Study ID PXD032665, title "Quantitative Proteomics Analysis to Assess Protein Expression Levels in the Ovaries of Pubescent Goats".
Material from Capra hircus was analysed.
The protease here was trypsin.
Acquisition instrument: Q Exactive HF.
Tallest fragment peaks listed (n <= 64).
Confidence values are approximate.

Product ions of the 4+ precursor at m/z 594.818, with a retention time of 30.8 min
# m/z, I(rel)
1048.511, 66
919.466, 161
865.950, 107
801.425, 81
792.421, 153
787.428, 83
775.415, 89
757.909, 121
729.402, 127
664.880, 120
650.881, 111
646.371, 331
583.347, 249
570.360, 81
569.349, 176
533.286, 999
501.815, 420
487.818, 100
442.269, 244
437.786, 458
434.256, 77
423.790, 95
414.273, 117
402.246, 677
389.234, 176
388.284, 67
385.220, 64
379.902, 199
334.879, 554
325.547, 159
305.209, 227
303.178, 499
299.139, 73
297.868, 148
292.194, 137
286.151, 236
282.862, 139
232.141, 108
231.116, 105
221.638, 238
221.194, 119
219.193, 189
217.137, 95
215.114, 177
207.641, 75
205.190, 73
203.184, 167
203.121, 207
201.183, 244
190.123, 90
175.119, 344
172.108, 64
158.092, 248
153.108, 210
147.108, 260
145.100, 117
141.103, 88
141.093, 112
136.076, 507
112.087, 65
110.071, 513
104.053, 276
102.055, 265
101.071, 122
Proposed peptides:
#1 (+304.21)-HK(+304.21)QYYEGSEIMVAGR (very strong, 99%)
Molecular formula: C91[13C]14H166N28[15N]2O30S
Calculated mass: 2375.2517 Da
Matched intensity: 72%
Backbone bonds with an ion: 14 of 14
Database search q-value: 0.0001
Residues whose order the peaks leave open: none
Explained peaks:
175.12 → y1
232.14 → y2
303.18 → y3
402.25 → y4
533.29 → y5
646.37 → y6
775.42 → y7
919.47 → y9
1048.51 → y10
442.27 → b1
221.64 → b1(2+)
437.79 → b2(2+)
292.19 → b2(3+)
501.82 → b3(2+)
334.88 → b3(3+)
583.35 → b4(2+)
389.23 → b4(3+)
664.88 → b5(2+)
729.40 → b6(2+)
757.91 → b7(2+)
801.43 → b8(2+)
865.95 → b9(2+)
158.09 → y1-NH3
215.11 → y2-NH3
286.15 → y3-NH3
385.22 → y4-NH3
792.42 → b8-H2O(2+)
414.27 → a1
203.12 → MV-CO internal
231.12 → MV internal
101.07 → immonium Q
102.06 → immonium E
104.05 → immonium M
110.07 → immonium H
112.09 → immonium R-NH3
136.08 → immonium Y